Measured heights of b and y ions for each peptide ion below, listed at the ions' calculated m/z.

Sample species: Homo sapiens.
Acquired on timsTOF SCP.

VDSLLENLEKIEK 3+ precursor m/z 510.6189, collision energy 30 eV
• 1115.631|4907 = y9
• 1002.547|3457 = y8
• 873.504|3879 = y7
• 759.461|3599 = y6
• 658.377|5605 = y11^2+
• 646.377|4392 = y5
• 558.319|10000 = y9^2+
• 517.334|7759 = y4
• 501.777|5420 = y8^2+
• 415.219|2991 = b4
• 215.103|5278 = b2

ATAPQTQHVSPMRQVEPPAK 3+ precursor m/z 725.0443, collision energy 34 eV
• 1021.506|2856 = b10
• 1001.020|7593 = y18^2+
• 965.502|10000 = y17^2+
• 934.474|6919 = b9
• 881.439|7744 = b16^2+
• 852.946|7217 = y15^2+
• 767.383|7368 = b14^2+
• 738.393|8120 = y13^2+
• 698.347|6392 = b7
• 541.298|4136 = y5
• 412.255|9697 = y4
• 315.203|8496 = y3

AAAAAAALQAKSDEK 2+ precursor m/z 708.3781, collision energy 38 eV
• 1140.601|2871 = b13
• 1131.600|3140 = y11
• 1060.563|1973 = y10
• 989.526|2108 = y9
• 938.542|4888 = b11
• 918.489|5518 = y8
• 805.405|2825 = y7
• 739.410|448 = b9
• 677.346|4529 = y6
• 611.351|4978 = b8
• 606.309|3945 = y5
• 498.267|3364 = b7
• 478.214|2108 = y4
• 427.230|6411 = b6
• 356.193|10000 = b5
• 285.156|5469 = b4

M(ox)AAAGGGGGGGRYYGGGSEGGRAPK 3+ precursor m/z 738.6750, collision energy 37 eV
• 1135.549|1053 = y12
• 1033.991|2167 = y24^2+
• 998.473|2600 = y23^2+
• 972.486|3560 = y11
• 962.954|10000 = y22^2+
• 927.435|7183 = y21^2+
• 916.405|2942 = b12
• 915.464|1578 = y10
• 898.925|3838 = y20^2+
• 870.414|3560 = y19^2+
• 858.443|3157 = y9
• 841.903|3252 = y18^2+
• 813.393|2354 = y17^2+
• 801.421|2477 = y8
• 784.882|2725 = y16^2+
• 714.389|1951 = y7
• 678.791|2910 = b16^2+
• 650.280|3252 = b15^2+
• 646.261|2136 = b9
• 621.770|3870 = b14^2+
• 585.347|2198 = y6
• 568.278|3560 = y12^2+
• 532.218|2539 = b7
• 528.325|2910 = y5
• 486.746|4397 = y11^2+
• 475.197|2600 = b6
• 458.706|3745 = b12^2+
• 418.175|1796 = b5
• 361.154|3933 = b4
• 315.203|2971 = y3
• 290.117|5884 = b3
• 219.080|4426 = b2

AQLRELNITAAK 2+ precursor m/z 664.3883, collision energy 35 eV
• 1181.664|4846 = b11
• 1110.627|10000 = b10
• 1039.589|2783 = b9
• 938.542|6597 = b8
• 859.488|7939 = y8
• 825.458|7524 = b7
• 711.415|8452 = b6
• 598.331|4846 = b5
• 503.319|7627 = y5
• 390.235|6084 = y4
• 218.150|8247 = y2

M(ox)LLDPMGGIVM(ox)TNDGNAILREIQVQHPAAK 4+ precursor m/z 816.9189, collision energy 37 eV
• 1488.741|629 = b27^2+
• 1274.669|7971 = y24^2+
• 1190.562|4337 = b11
• 1161.105|3007 = y21^2+
• 1038.053|3148 = y19^2+
• 944.458|4127 = b9
• 930.508|5105 = y17^2+
• 872.995|2168 = y16^2+
• 844.484|10000 = y15^2+
• 831.374|5177 = b8
• 787.462|8115 = y14^2+
• 751.944|8043 = y13^2+
• 750.426|4895 = y7
• 717.331|979 = b6
• 523.299|3427 = y5
• 489.238|8253 = b4
• 386.240|7905 = y4
• 374.211|6434 = b3
• 261.127|5384 = b2

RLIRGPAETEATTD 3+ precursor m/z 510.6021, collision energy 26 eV
• 698.881|5654 = b13^2+
• 648.357|10000 = b12^2+
• 597.833|9321 = b11^2+
• 562.315|5391 = b10^2+
• 539.378|5918 = b4
• 497.793|6021 = b9^2+
• 447.269|4136 = b8^2+
• 235.092|4556 = y2

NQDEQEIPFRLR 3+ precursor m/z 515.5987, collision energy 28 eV
• 744.279|1141 = b6
• 715.873|3423 = y11^2+
• 688.425|1913 = y5
• 651.844|10000 = y10^2+
• 594.330|5435 = y9^2+
• 529.809|5469 = y8^2+
• 465.780|4631 = y7^2+
• 401.258|5068 = y6^2+
• 358.136|3120 = b3
• 344.716|4094 = y5^2+
• 243.109|2281 = b2

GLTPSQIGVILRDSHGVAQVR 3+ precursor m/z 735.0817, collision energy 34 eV
• 1017.066|8760 = y19^2+
• 966.562|5737 = b10
• 966.542|9224 = y18^2+
• 918.016|7754 = y17^2+
• 874.500|6357 = y16^2+
• 853.464|5117 = y8
• 810.471|10000 = y15^2+
• 754.409|5347 = b8
• 753.929|7520 = y14^2+
• 675.891|2947 = b13^2+
• 675.884|6743 = y12^2+
• 584.304|6123 = b6
• 427.236|4651 = y8^2+

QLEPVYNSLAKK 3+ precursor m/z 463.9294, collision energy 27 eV
• 922.536|3831 = y8
• 823.467|4019 = y7
• 660.404|5703 = y6
• 631.361|1121 = y11^2+
• 567.314|5327 = b5
• 546.361|5840 = y5
• 510.298|7148 = y9^2+
• 461.771|10000 = y8^2+
• 459.329|3318 = y4
• 371.193|7197 = b3
• 346.245|2242 = y3

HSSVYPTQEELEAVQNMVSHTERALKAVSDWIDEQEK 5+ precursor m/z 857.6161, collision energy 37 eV
• 1319.611|1946 = y11
• 1158.506|2703 = b10
• 1029.464|1621 = b9
• 947.447|4541 = y7
• 900.421|5513 = b8
• 772.362|4434 = b7
• 700.820|10000 = b12^2+
• 648.284|6001 = y5
• 636.299|4216 = b11^2+
• 579.757|5244 = b10^2+
• 575.257|5728 = y9^2+
• 574.262|6865 = b5
• 533.257|4756 = y4
• 515.235|5352 = b9^2+

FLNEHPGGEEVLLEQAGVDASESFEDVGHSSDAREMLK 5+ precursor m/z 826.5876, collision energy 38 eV
• 1435.722|454 = b13
• 1329.658|2148 = y12
• 1322.638|1818 = b12
• 1219.050|5039 = y23^2+
• 1209.553|2190 = b11
• 1183.532|3555 = y22^2+
• 1173.568|785 = y10
• 1155.021|4297 = y21^2+
• 1110.485|2190 = b10
• 1105.487|5288 = y20^2+
• 1053.510|2644 = b20^2+
• 1047.974|6899 = y19^2+
• 1036.509|6113 = y9
• 1012.455|3264 = y18^2+
• 981.442|3098 = b9
• 968.939|2935 = y17^2+
• 949.477|2769 = y8
• 910.944|3843 = b17^2+
• 904.418|7769 = y16^2+
• 882.434|3801 = b16^2+
• 860.902|2479 = y15^2+
• 846.915|4463 = b15^2+
• 787.367|3430 = y14^2+
• 782.886|4587 = b14^2+
• 747.418|1570 = y6
• 738.357|2396 = b6
• 722.846|8843 = y13^2+
• 718.364|5000 = b13^2+
• 665.333|4875 = y12^2+
• 661.822|4214 = b12^2+
• 641.304|10000 = b5
• 615.798|2686 = y11^2+
• 605.280|8267 = b11^2+
• 587.288|3718 = y10^2+
• 555.746|6240 = b10^2+
• 518.758|4751 = y9^2+
• 504.245|1818 = b4
• 375.203|4172 = b3
• 374.213|4092 = y6^2+
• 261.160|1281 = b2

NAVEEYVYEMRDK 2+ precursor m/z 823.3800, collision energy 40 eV
• 1460.673|1763 = y11
• 1361.604|1423 = y10
• 1232.562|2102 = y9
• 1228.519|1119 = b10
• 1103.519|2068 = y8
• 1097.479|373 = b9
• 968.436|1864 = b8
• 940.456|4033 = y7
• 841.387|9053 = y6
• 805.373|4814 = b7
• 706.304|6948 = b6
• 678.324|5762 = y5
• 549.281|8848 = y4
• 543.241|3018 = b5
• 418.241|3967 = y3
• 414.198|3831 = b4
• 285.156|10000 = b3
• 262.140|2747 = y2

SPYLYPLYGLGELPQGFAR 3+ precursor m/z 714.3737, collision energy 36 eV
• 1054.524|3403 = b9
• 997.503|1571 = b8
• 974.505|5918 = y9
• 917.484|1832 = y8
• 788.441|3770 = y7
• 675.357|4607 = y6
• 624.303|5024 = b5
• 578.305|4817 = y5
• 394.724|10000 = y7^2+
• 338.182|5078 = y6^2+